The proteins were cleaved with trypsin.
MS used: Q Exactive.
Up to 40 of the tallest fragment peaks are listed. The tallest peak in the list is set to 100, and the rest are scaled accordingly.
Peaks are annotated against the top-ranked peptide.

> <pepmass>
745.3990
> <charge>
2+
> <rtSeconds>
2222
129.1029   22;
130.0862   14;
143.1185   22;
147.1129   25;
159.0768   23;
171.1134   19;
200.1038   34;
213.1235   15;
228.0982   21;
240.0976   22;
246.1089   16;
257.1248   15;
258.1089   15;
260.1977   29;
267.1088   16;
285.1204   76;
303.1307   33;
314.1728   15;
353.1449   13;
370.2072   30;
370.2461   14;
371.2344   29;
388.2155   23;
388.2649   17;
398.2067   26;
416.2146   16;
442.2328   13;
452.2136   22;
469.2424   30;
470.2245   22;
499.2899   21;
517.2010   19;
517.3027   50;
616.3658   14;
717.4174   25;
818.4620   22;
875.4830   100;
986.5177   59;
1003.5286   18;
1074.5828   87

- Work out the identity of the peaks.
  y1 147.1129
y2 260.1977
y4 517.3027
y5 616.3658
y6 717.4174
y7 818.4620
y8 875.4830
y10 1074.5828
b3 246.1089
b4 303.1307
b5 416.2146
y1-18 129.1029
y1-17 130.0862
y3-18 370.2461
y3-17 371.2344
y4-18 499.2899
y9-17 986.5177
b3-18 228.0982
b4-18 285.1204
b5-18 398.2067
b6-18 469.2424
int. GL-28 143.1185
int. GT 159.0768
int. GL 171.1134
int. AQ 200.1038
int. EQ-18 240.0976
int. AQG 257.1248
int. EQ 258.1089
int. GLAQ 370.2072

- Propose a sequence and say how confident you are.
  SGTGLAQGTTVEQLK
ID confidence: secure
Lower-ranked matches: none found

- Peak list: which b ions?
  b3, b4 and b5.

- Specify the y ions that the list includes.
  y1, y2, y4, y5, y6, y7, y8 and y10.

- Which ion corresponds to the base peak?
  What appears at m/z 875.4830 is y8, namely the last 8 residues (GTTVEQLK), charge 1+.

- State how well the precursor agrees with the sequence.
  The calculated m/z equals 745.3965; accordingly, the error equals +3.4 ppm.